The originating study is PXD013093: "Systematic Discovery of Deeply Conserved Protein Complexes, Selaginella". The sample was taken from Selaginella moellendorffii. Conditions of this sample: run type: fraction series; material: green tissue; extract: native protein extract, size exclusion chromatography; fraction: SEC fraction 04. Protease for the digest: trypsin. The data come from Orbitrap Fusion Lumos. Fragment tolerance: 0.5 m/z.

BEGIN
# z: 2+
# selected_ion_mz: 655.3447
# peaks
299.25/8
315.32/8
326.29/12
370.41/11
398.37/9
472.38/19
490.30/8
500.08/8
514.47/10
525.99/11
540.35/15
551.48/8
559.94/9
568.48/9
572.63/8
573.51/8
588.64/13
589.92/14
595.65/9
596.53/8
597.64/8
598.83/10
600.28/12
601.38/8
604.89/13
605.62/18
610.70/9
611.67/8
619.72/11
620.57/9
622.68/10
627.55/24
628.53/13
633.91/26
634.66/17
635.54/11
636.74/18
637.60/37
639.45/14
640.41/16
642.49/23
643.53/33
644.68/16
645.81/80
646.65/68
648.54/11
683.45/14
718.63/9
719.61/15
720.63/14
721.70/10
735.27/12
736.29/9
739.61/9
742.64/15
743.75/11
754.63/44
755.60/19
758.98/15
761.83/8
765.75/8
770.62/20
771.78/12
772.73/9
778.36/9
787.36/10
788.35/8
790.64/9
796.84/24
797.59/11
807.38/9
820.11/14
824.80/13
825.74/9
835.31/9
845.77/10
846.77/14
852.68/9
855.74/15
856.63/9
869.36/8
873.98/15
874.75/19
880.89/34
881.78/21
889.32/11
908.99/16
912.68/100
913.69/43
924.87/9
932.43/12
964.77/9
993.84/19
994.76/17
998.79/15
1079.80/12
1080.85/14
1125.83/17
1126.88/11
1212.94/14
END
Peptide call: PSNVGLDIGFYK
Assignment confidence: 0.99
Mods: none
Formula: C61H92N14O18
Theoretical neutral mass: 1308.6714 Da
Precursor error: +2.6 ppm
Bonds covered: 8 of 11
From protein: Cytochrome P450-dependent monooxygenase (SELMODRAFT_176221, D8S1W1)
Species: Selaginella moellendorffii
Precursor neutral mass: 1308.675 Da
Interpreted peaks: b3 299.25, a4 370.41, b4 398.37, y4 514.47, b6-17 551.48, b6 568.48, y5 627.55, y5 M+1 628.53, b7 683.45, y6 742.64, y7 855.74, y7 M+1 856.63, y8 912.68, y8 M+1 913.69, y10 1125.83, y10 M+1 1126.88, y11 1212.94